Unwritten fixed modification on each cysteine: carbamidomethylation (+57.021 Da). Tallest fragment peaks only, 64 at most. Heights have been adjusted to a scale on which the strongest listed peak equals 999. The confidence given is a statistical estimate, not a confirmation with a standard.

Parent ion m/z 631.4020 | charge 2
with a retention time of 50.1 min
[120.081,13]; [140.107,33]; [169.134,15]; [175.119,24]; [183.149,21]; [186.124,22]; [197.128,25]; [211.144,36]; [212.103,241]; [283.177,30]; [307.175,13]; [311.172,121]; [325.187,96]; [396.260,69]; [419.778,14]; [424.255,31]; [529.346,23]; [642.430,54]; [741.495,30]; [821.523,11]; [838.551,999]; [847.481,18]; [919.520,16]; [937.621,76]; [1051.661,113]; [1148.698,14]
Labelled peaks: 169.134 is VP-28 internal, 175.119 is y1, 183.149 is a2, 197.128 is VP internal, 211.144 is b2, 212.103 is PN internal, 307.175 is b3-18, 311.172 is PNV internal, 325.187 is b3, 396.260 is a4, 419.778 is y7^2, 424.255 is b4, 529.346 is y4, 642.430 is y5, 741.495 is y6, 821.523 is y7-17, 838.551 is y7, 937.621 is y8, 1051.661 is y9
Rank 1: IPNVPVIVK(prop)AR, probable
Modifications: propionylation on K9; Error: -1.9 ppm; Intensity explained: 93%; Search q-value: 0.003; Species: Saccharomyces cerevisiae; Order not fixed by the main ion series: I1-P2, V8-A10

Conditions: The sample comes from Saccharomyces cerevisiae. Protease used: trypsin. Measurements were performed with Q Exactive HF as the instrument.